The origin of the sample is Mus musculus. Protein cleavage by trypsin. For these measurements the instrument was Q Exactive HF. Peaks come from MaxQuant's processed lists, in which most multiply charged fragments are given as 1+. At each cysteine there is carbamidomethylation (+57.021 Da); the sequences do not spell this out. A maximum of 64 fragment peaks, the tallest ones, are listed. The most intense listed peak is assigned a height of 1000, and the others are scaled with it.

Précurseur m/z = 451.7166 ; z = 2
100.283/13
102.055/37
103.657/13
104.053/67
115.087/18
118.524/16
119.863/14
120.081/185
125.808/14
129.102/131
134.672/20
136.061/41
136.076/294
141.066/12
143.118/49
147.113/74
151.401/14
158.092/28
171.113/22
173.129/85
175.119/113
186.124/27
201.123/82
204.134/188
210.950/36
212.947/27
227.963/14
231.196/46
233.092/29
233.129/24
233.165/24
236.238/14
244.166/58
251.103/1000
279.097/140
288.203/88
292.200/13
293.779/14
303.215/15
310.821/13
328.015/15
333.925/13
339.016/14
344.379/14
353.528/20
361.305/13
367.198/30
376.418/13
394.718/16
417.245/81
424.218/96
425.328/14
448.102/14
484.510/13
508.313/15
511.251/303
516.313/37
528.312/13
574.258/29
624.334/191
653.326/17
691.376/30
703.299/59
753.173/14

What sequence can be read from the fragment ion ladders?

Precursor: m/z 451.7166; charge: 2+; neutral mass: 901.419 Da.

y-ion series, C-terminus onward, starting at 19.018 (water plus a proton):
y1 147.113: +128.095 = K
y2 204.134: +57.021 = G
y3 367.198: +163.064 = Y
y4 424.218: +57.020 = G
y5 511.251: +87.033 = S
y6 624.334: +113.083 = L/I
The last y ion falls 278.09 short of MH+, which corresponds to perhaps D + Y, or F + M, or M + M(+15.99) (order unknown)

Partial sequence: {278.09}LSGYGK. I and L are not distinguished.

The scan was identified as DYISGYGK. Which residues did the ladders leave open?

278.09: DY, 278.090 by calculation
The whole peptide comes to 901.418 Da, against 901.419 measured.

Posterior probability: 99%
Marked peaks: y1-18 = 129.102, imm(Y) = 136.076, y1 = 147.113, internal IS-28 = 173.129, y2-18 = 186.124, internal IS = 201.123, y2 = 204.134, a2 = 251.103, b2 = 279.097, y3 = 367.198, y4 = 424.218, y5 = 511.251, y6 = 624.334